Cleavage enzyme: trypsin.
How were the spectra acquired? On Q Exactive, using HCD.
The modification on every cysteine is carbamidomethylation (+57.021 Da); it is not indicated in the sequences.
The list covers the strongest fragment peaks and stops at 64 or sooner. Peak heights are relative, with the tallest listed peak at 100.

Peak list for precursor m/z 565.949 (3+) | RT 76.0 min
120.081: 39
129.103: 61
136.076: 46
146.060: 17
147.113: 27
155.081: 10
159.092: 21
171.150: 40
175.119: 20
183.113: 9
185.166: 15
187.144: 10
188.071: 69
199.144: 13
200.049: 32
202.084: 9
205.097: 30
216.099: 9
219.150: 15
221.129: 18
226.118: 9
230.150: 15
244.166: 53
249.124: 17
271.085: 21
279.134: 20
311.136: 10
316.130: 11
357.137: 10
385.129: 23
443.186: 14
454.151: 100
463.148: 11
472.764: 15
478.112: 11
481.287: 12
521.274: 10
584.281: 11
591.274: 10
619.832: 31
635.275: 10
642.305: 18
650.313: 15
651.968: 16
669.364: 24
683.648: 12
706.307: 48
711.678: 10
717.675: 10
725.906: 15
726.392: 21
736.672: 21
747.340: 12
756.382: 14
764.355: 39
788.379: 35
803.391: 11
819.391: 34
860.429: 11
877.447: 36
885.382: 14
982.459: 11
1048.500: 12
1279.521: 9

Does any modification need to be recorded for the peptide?
Yes, the peptide carries oxidation on M11.

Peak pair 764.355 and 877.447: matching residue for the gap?
The observed gap, 113.092, agrees with the residue mass of leucine or isoleucine (L/I), 113.084.

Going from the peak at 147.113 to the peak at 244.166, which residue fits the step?
The residue mass of proline (P) is 97.053, which matches the gap of 97.053.

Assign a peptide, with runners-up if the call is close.
KYTGAENLLAM(ox)EDPK
Est. probability: 0.99

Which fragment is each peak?
147.11  y1
244.17  y2
635.28  y5
706.31  y6
819.39  y7
521.27  b5
650.31  b6
764.36  b7
877.45  b8
129.10  y1-H2O
642.31  y6-CH4SO
747.34  b7-NH3
860.43  b8-NH3
463.15  int. AM(ox)ED
136.08  imm(Y)

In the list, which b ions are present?
b5, b6, b7 and b8.

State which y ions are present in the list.
y1, y2, y5, y6 and y7.

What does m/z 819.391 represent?
Assignment for m/z 819.391: y7, i.e. the last 7 residues (LAMEDPK), charge 1+.